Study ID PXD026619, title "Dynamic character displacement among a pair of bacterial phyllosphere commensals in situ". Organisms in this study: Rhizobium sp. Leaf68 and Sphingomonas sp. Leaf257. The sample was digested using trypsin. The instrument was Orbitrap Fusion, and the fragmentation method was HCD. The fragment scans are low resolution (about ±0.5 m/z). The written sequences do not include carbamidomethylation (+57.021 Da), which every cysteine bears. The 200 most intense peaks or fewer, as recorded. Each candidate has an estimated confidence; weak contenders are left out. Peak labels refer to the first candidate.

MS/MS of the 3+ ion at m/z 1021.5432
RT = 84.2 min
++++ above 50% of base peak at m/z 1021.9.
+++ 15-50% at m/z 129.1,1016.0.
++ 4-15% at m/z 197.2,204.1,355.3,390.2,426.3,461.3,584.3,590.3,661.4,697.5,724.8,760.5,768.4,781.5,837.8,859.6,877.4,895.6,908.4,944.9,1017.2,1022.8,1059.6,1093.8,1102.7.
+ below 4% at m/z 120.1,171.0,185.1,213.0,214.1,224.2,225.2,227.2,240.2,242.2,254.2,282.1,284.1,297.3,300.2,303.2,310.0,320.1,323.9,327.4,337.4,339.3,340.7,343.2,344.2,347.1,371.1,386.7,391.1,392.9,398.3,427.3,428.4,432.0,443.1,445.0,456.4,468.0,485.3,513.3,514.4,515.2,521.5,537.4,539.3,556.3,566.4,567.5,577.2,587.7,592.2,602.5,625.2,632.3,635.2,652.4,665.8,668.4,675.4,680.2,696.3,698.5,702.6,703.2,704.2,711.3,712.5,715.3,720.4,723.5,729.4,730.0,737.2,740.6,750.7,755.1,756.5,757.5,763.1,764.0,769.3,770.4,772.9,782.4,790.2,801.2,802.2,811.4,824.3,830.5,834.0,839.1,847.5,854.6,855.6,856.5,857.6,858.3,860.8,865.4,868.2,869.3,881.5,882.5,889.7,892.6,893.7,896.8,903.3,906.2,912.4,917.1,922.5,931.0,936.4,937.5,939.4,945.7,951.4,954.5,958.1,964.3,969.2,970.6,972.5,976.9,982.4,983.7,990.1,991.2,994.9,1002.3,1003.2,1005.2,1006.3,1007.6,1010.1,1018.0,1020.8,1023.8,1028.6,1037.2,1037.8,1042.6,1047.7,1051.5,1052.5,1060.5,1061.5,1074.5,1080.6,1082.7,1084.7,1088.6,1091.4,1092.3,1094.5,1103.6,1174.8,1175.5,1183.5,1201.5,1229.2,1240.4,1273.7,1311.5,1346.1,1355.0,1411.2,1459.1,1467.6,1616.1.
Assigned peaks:
204.1: y2 +GK
303.2: y3 +V
390.2: y4 +S
461.3: y5 +A
590.3: y6 +E
661.4: y7 +A
760.5: y8 +V
859.6: y9 +V
1059.6: y11 +SL
1273.7: y13 +VD
877.4: y17++
1091.4: y21++
1355.0: y27++
242.2: b2 +KI
355.3: b3 +L
426.3: b4 +A
513.3: b5 +S
584.3: b6 +A
697.5: b7 +I
882.5: b9 +AN
1082.7: b11 +AE
781.5: b15++
837.8: b16++ +L
895.6: b17++ +D
944.9: b18++ +V
1102.7: b21++ +DSL
129.1: y1-H2O
224.2: b2-H2O
225.2: b2-NH3
337.4: b3-H2O
566.4: b6-H2O
1037.2: b20-H2O++
1093.8: b21-H2O++
398.3: a4
427.3: b4 iso1
698.5: b7 iso1
860.8: y9 iso1
1060.5: y11 iso1
Best candidate: KILASAIANAENNHNLDVDSLVVAEASVGK (0.99)
Chemical formula: C131H220N38O46 | Calculated mass: 3061.6044 Da | Source protein: Large ribosomal subunit protein uL22 (rplV, A0ABU5LV94) | Neutral mass: 3061.608 Da